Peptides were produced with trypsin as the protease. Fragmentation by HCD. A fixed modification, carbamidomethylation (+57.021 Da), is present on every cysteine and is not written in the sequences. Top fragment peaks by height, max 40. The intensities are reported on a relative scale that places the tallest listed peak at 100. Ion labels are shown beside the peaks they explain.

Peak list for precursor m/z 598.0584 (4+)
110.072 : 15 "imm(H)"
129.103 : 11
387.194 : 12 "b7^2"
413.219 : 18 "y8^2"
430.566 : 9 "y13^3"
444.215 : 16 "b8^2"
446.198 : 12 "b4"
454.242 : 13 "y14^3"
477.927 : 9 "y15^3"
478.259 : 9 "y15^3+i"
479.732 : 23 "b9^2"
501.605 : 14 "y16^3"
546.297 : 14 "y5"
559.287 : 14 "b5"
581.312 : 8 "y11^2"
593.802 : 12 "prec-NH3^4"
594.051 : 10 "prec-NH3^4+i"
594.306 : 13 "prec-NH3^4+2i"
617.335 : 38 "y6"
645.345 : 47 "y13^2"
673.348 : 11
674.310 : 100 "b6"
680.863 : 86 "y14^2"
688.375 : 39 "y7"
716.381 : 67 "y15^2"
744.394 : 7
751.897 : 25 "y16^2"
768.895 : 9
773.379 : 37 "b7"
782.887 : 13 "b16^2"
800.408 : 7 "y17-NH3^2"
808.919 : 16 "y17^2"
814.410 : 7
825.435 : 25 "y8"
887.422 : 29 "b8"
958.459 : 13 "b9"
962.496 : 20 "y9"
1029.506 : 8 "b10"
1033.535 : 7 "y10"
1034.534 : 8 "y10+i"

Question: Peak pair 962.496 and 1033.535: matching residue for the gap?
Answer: A gap of 71.039 fits alanine (A), residue mass 71.037.

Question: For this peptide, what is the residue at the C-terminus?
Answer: Arginine [R].

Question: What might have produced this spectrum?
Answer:
* SRSDIDVNAAAGAKAHHAAGQSVR, probability 0.99

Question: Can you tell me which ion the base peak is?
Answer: Identity of m/z 674.310: b6 - the first 6 residues (SRSDID), charge 1+.

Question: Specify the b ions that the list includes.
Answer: b4, b5, b6, b7, b8, b9, b10 and b16.